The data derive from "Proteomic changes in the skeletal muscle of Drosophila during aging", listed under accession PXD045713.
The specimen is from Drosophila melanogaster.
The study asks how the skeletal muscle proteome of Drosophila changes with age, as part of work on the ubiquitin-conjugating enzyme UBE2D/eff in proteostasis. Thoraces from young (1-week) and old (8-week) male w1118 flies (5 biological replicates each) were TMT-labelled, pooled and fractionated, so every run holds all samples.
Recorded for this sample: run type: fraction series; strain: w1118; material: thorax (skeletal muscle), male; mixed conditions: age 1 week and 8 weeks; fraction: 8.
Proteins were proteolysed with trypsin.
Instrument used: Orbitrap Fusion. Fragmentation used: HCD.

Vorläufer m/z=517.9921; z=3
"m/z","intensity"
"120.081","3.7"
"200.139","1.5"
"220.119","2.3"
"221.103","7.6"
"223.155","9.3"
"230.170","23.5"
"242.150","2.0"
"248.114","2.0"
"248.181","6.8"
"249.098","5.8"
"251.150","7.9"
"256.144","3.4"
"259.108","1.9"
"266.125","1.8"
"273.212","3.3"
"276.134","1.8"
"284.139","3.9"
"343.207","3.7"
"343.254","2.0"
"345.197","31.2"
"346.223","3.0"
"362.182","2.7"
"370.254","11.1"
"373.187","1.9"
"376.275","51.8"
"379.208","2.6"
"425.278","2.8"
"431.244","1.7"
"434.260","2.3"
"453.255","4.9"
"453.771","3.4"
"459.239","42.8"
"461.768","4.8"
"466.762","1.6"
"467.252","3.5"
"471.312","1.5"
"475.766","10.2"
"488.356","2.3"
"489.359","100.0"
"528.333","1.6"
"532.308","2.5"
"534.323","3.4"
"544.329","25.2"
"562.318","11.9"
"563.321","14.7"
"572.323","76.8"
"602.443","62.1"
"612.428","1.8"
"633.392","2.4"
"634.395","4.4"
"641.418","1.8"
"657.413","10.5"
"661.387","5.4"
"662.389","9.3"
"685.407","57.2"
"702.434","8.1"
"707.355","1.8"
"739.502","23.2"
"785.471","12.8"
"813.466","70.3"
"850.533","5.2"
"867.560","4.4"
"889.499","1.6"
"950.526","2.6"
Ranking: {"(+229.16)-DNILQHLLK(+229.16)": "99%"}
Monoisotopic mass: 1550.9550 Da; Precursor mass error: -0.3 ppm; Share of listed intensity explained: 82%; Bonds covered: 8 of 8; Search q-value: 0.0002; Precursor neutral mass: 1550.954 Da; Order not shown by the fragments: none
Marked peaks: 376.275 y1 +K(+229.16); 489.359 y2 +L; 602.443 y3 +L; 739.502 y4 +H; 370.254 y4^2+; 867.560 y5 +Q; 345.197 b1 +(+229.16)-D; 459.239 b2 +N; 572.323 b3 +I; 685.407 b4 +L; 813.466 b5 +Q; 950.526 b6 +H; 475.766 b6^2+; 532.308 b7^2+ +L; 850.533 y5-NH3; 466.762 b6-H2O^2+; 467.252 b6-NH3^2+; 431.244 a2; 544.329 a3; 657.413 a4; 785.471 a5; 223.155 int(HL-CO); 242.150 int(LQ); 251.150 int(HL); 266.125 int(QH); 379.208 int(LQH); 230.170 tag ion